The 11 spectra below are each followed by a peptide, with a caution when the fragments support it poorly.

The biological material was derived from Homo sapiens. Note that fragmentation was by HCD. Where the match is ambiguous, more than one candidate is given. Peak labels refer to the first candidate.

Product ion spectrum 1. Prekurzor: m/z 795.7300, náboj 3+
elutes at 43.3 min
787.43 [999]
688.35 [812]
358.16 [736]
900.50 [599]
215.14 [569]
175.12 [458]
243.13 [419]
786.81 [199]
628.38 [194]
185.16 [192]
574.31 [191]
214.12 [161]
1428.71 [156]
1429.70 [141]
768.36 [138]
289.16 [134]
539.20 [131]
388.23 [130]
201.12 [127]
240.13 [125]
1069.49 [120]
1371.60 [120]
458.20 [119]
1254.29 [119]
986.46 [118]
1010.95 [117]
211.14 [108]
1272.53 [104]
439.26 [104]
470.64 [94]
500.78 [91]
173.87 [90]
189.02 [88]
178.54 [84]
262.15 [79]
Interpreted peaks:
- 175.12: y1
- 289.16: y2
- 388.23: y3
- 574.31: y4
- 688.35: y5
- 787.43: y6
- 900.50: y7
- 1428.71: y12
- 243.13: b2
- 358.16: b3
- 1371.60: b13
- 215.14: a2
- 214.12: int. VN
Best hit: LEDLGDGQKANDDIIVNWVNR selected as M+1
Certainty: 70%
Other contenders: LEDLGDGQKAN[Deamidated]DDIIVNWVNR (15%); LEDLGDGQ[Deamidated]KANDDIIVNWVNR (5%)

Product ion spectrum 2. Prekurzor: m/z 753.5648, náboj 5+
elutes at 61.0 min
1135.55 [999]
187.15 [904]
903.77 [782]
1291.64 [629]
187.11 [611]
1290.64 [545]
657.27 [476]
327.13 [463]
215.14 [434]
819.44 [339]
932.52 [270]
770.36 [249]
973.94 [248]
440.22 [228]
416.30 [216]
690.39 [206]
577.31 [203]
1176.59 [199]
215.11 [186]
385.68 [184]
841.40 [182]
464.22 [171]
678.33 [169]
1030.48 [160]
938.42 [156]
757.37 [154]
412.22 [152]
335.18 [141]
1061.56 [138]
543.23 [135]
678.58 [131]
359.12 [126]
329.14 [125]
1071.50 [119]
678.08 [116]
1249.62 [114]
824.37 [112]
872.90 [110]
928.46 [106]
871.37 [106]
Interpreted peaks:
- 872.90: y14++
- 938.42: y15++
- 973.94: y16++
- 1030.48: y17++
- 1135.55: y19++
- 757.37: y19+++
- 1249.62: y21++
- 903.77: y23+++
- 215.11: b2
- 871.37: b8
- 187.11: a2
- 327.13: int. PND
- 440.22: int. PNDL
- 657.27: int. PEGMQN
Best hit: DVPEGMQNLAPNDLPLLAMEYC[Carbamidomethyl]QGGDLRKYLN[Deamidated]Q
Certainty: 45%
Other contenders: DVPEGMQNLAPNDLPLLAMEYC[Carbamidomethyl]QGGDLRKYLNQ[Deamidated] (25%); DVPEGMQNLAPNDLPLLAMEYC[Carbamidomethyl]Q[Deamidated]GGDLRKYLNQ (20%)

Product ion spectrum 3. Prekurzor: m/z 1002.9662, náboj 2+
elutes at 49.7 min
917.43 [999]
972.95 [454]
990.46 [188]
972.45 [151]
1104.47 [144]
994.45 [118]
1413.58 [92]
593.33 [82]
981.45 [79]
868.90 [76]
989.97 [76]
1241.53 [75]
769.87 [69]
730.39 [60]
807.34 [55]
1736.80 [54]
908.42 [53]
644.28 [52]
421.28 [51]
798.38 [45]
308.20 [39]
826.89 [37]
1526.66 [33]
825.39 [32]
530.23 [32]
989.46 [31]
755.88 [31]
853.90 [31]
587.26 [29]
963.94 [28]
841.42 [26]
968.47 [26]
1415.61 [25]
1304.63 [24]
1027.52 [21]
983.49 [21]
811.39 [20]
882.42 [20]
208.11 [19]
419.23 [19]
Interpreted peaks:
- 530.23: y5
- 587.26: y6
- 644.28: y7
- 807.34: y8
- 1104.47: y11
- 1241.53: y12
- 1413.58: y14
- 1526.66: y15
- 1736.80: y17
- 868.90: y17++
- 917.43: y18++
- 908.42: y18-H2O++
- 994.45: parent-NH3++
- 308.20: int. PPL
- 421.28: int. PPLL
- 593.33: int. PPLLGD
Best hit: [Carbamyl]-QPPLLGDHPAEYGGPHGGY
Certainty: 99%
Precursor mass error: +2.6 ppm

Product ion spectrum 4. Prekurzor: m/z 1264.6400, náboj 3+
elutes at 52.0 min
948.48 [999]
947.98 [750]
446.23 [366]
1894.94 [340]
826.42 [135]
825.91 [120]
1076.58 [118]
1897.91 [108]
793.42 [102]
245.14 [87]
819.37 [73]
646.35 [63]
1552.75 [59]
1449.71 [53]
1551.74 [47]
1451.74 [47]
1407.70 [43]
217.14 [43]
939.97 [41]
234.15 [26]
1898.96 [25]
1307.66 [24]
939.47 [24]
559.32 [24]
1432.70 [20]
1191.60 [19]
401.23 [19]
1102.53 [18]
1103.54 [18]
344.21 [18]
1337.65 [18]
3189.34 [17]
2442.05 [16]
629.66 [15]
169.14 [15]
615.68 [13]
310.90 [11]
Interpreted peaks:
- 234.15: y2
- 446.23: y4
- 559.32: y5
- 646.35: y6
- 793.42: y7
- 1076.58: y10
- 1191.60: y11
- 1407.70: y13
- 1551.74: y15
- 825.91: y16++
- 1894.94: y18
- 947.98: y18++
- 939.47: b11-NH3
- 217.14: int. IM-CO
- 245.14: int. IM
- 344.21: int. IMV
- 401.23: int. IMVG
- 948.48: y18++ iso1
- 1552.75: y15 iso1
Best hit: GAKAARSEGAGGHAPGKEHKIMVGSTDDPSVFSLPDSK
Certainty: 60%

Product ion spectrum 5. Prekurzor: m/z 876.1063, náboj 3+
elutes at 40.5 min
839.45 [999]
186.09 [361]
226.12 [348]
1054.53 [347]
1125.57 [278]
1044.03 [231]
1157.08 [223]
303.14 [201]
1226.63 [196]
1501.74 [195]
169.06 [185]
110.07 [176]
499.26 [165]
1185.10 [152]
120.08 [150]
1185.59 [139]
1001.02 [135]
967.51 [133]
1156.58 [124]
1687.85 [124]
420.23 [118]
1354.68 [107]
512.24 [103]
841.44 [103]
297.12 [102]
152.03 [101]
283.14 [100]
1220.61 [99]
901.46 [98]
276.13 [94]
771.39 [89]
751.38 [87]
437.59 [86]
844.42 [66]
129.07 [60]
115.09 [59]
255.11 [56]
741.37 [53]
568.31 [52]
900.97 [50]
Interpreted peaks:
- 303.14: y2
- 499.26: y4
- 839.45: y7
- 420.23: y7++
- 967.51: y8
- 1054.53: y9
- 1125.57: y10
- 1226.63: y11
- 1354.68: y12
- 1501.74: y13
- 751.38: y13++
- 1687.85: y15
- 844.42: y15++
- 900.97: y16++
- 1044.03: y19++
- 1156.58: y21++
- 1185.10: y22++
- 1220.61: y23++
- 186.09: b2
- 169.06: b2-NH3
- 297.12: b4-NH3
- 129.07: int. AG
- 226.12: int. PQ
- 276.13: int. FQ
- 283.14: int. GPQ
- 512.24: int. PQSAQ
- 110.07: imm. H
- 120.08: imm. F
- 1157.08: y21++ iso1
Best hit: GQAGPQSAQLSVFQTASQPSRPVHF selected as M+1
Certainty: 90%

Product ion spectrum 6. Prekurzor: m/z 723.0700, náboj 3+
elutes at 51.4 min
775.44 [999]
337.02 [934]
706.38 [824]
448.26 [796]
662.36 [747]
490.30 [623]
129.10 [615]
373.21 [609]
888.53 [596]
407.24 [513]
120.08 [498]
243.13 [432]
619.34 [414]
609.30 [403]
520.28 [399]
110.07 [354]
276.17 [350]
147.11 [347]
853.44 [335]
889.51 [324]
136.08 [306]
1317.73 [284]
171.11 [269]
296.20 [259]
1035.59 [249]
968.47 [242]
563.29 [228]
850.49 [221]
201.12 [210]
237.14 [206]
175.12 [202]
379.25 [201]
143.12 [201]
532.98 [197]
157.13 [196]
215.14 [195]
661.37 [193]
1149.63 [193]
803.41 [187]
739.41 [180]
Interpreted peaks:
- 147.11: y1
- 448.26: y4
- 563.29: y5
- 662.36: y6
- 775.44: y7
- 888.53: y8
- 1035.59: y9
- 1149.63: y10
- 1317.73: y12
- 171.11: b2
- 407.24: b4
- 609.30: b6
- 850.49: b8
- 129.10: y1-H2O
- 143.12: a2
- 379.25: a4
- 237.14: int. VH
- 110.07: imm. H
- 120.08: imm. F
Best hit: GIVHSDLKPANFLIVDGMLK
Certainty: 99%
Precursor mass error: +0.5 ppm

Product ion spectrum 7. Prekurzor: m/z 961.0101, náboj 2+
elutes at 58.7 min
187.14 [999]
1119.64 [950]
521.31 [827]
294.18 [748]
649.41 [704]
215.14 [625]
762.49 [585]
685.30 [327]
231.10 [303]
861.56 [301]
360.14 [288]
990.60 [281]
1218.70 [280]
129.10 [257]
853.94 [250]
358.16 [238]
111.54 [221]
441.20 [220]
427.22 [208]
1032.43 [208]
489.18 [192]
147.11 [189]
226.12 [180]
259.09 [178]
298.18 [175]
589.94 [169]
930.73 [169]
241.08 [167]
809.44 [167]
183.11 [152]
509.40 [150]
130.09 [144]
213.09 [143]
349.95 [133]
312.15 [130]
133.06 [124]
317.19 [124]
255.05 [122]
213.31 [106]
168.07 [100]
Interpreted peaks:
- 147.11: y1
- 294.18: y2
- 521.31: y4
- 649.41: y5
- 762.49: y6
- 861.56: y7
- 990.60: y8
- 1119.64: y9
- 1218.70: y10
- 853.94: y14++
- 215.14: b2
- 129.10: y1-H2O
- 130.09: y1-NH3
- 298.18: b3-H2O
- 427.22: b4-H2O
- 685.30: b6-H2O
- 187.14: a2
- 213.09: int. TE-H2O
- 231.10: int. TE
- 241.08: int. EE-H2O
- 259.09: int. EE
- 358.16: int. EEV
- 360.14: int. TEE
- 489.18: int. TEEE
Best hit: TLTEEEVEEVLKNIFK
Certainty: 99%
Precursor mass error: -1.8 ppm

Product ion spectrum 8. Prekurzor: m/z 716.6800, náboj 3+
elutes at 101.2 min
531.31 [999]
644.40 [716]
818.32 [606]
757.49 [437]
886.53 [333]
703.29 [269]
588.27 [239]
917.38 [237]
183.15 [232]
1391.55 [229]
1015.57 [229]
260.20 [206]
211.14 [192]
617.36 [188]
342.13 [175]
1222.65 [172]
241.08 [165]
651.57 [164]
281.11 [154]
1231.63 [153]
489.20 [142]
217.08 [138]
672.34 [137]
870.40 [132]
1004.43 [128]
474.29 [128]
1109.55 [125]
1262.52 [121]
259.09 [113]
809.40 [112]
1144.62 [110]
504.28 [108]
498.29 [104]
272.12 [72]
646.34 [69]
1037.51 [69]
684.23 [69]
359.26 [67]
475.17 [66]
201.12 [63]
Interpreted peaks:
- 260.20: y2
- 359.26: y3
- 474.29: y4
- 531.31: y5
- 644.40: y6
- 757.49: y7
- 886.53: y8
- 1015.57: y9
- 1144.62: y10
- 1231.63: y11
- 342.13: b3
- 489.20: b4
- 588.27: b5
- 703.29: b6
- 818.32: b7
- 917.38: b8
- 1004.43: b9
- 1262.52: b11
- 1391.55: b12
- 217.08: int. SE
- 241.08: int. EE-H2O
- 259.09: int. EE
- 272.12: int. GDV
- 475.17: int. SEEE
Best hit: PEDFVDDVSEEELLGDVLK
Certainty: 99%
Precursor mass error: +1.1 ppm

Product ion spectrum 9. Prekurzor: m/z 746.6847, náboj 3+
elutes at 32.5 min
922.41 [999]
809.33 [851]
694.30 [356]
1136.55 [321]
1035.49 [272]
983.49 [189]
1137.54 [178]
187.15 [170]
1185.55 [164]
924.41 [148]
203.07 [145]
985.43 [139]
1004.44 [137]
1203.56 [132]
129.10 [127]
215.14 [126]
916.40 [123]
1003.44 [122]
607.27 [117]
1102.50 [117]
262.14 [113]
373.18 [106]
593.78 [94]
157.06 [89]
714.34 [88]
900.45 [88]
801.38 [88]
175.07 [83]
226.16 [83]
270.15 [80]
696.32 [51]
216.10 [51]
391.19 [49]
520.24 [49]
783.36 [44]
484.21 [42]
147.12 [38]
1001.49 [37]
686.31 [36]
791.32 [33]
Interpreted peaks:
- 147.12: y1
- 262.14: y2
- 391.19: y3
- 520.24: y4
- 607.27: y5
- 694.30: y6
- 809.33: y7
- 922.41: y8
- 1035.49: y9
- 1136.55: y10
- 129.10: y1-H2O
- 373.18: y3-H2O
- 791.32: y7-H2O
- 270.15: b5-H2O++
- 593.78: b11-NH3++
- 215.14: a2
- 157.06: int. SS-H2O
- 175.07: int. SS
- 203.07: int. DS
Best hit: [Acetyl]-ISGKEEETSVTILDSSEEDK
Certainty: 85%
Precursor mass error: -5.0 ppm

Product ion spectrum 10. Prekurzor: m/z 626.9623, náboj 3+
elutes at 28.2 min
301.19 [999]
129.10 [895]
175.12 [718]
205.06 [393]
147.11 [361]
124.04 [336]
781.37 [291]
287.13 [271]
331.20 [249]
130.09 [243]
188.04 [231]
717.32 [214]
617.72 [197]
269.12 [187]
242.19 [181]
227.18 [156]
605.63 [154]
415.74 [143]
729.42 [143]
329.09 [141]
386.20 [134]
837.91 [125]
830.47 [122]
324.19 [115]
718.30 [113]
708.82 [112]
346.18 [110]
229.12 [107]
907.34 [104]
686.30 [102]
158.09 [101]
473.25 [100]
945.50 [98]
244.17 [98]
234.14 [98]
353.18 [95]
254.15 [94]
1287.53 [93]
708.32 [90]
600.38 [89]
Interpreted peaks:
- 147.11: y1
- 234.14: y2
- 331.20: y3
- 600.38: y5
- 729.42: y6
- 830.47: y7
- 415.74: y7++
- 945.50: y8
- 473.25: y8++
- 717.32: y12++
- 781.37: y13++
- 837.91: y14++
- 205.06: b2
- 718.30: b12++
- 129.10: y1-H2O
- 130.09: y1-NH3
- 708.32: y12-H2O++
- 708.82: y12-NH3++
- 254.15: b3-CH4SO
- 605.63: parent-CH4SO+++
Best hit: GM[Oxidation]LKEEDDDTERLPSK
Certainty: 99%
Precursor mass error: -1.4 ppm

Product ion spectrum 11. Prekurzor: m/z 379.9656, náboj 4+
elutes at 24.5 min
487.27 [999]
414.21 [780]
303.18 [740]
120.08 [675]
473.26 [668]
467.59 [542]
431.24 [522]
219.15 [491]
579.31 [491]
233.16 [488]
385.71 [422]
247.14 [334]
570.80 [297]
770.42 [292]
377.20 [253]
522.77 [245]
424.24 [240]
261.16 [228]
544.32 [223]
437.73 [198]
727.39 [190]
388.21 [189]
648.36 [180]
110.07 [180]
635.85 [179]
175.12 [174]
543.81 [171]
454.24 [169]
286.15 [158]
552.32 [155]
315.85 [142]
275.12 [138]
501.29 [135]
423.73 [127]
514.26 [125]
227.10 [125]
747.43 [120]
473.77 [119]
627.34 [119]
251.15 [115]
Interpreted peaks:
- 175.12: y1
- 303.18: y2
- 431.24: y3
- 544.32: y4
- 770.42: y6
- 385.71: y6++
- 454.24: y7++
- 522.77: y8++
- 579.31: y9++
- 635.85: y10++
- 424.24: y10+++
- 473.26: y11+++
- 247.14: b2
- 747.43: b6
- 487.27: b8++
- 543.81: b9++
- 286.15: y2-NH3
- 414.21: y3-NH3
- 377.20: y6-NH3++
- 514.26: y8-NH3++
- 570.80: y9-NH3++
- 627.34: y10-NH3++
- 219.15: a2
- 227.10: int. PE
- 233.16: int. FL-CO
- 251.15: int. LH
- 261.16: int. FL
- 275.12: int. HH
- 388.21: int. LHH
- 501.29: int. LLHH
- 110.07: imm. H
- 120.08: imm. F
Best hit: VFLLHHPEIQQR
Certainty: 99%
Precursor mass error: +1.5 ppm